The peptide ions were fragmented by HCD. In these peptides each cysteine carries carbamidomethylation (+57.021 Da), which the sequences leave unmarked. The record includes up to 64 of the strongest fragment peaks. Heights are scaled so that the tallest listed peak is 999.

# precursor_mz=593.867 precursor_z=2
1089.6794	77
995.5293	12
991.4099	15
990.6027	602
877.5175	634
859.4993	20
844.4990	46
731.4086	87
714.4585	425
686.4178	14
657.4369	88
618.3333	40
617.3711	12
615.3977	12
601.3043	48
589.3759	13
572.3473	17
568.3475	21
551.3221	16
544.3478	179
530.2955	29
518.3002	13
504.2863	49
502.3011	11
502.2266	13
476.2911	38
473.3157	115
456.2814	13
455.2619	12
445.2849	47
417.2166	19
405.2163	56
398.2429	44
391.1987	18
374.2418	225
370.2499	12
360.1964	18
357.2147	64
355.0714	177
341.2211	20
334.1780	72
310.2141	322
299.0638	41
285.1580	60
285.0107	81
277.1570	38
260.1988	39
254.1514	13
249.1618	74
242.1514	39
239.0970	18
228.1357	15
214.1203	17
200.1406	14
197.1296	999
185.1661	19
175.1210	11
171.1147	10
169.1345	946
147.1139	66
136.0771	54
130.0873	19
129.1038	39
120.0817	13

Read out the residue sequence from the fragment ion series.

The precursor ion at m/z 593.867 carries charge 2+, so its neutral mass is 1185.719 Da.

y-ion series, C-terminus onward, starting at 19.018 (water plus a proton):
y1 147.1139: +128.0961 = K
y2 260.1988: +113.0849 = L/I
y3 374.2418: +114.0430 = N
y4 473.3157: +99.0739 = V
y5 544.3478: +71.0321 = A
y6 657.4369: +113.0891 = L/I
y7 714.4585: +57.0216 = G
y8 877.5175: +163.0590 = Y
y9 990.6027: +113.0852 = L/I
y10 1089.6794: +99.0767 = V
Delta mass, final y ion to intact peptide (MH+): 97.05 = P

b ladder from the N-terminus, baseline proton = 1.007:
b2 197.1296: +196.1223 = possibly P + V
b3 310.2141: +113.0845 = L/I
b5 530.2955: +220.0814 = possibly G + Y

The assignment is PVIYGIAVNIK, and calculation gives its mass as 1185.712 Da. The steps do not tell L from I, so the letters chosen there are not shown by the ladders.

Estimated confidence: 99%
Peak assignments: y1 (147.1139), y2 (260.1988), y3 (374.2418), y4 (473.3157), y5 (544.3478), y6 (657.4369), y7 (714.4585), y8 (877.5175), y9 (990.6027), y10 (1089.6794), b2 (197.1296), b3 (310.2141), b5 (530.2955), y1-H2O (129.1038), y1-NH3 (130.0873), y3-NH3 (357.2147), y4-NH3 (456.2814), b4-H2O (455.2619), a2 (169.1345), GI internal (171.1147), NI-CO internal (200.1406), VN internal (214.1203), NI internal (228.1357), GIA internal (242.1514), IY-CO internal (249.1618), IY internal (277.1570), AVN internal (285.1580), IYG internal (334.1780), GIAV internal (341.2211), IAVN internal (398.2429), YGIA internal (405.2163), imm Y (136.0771)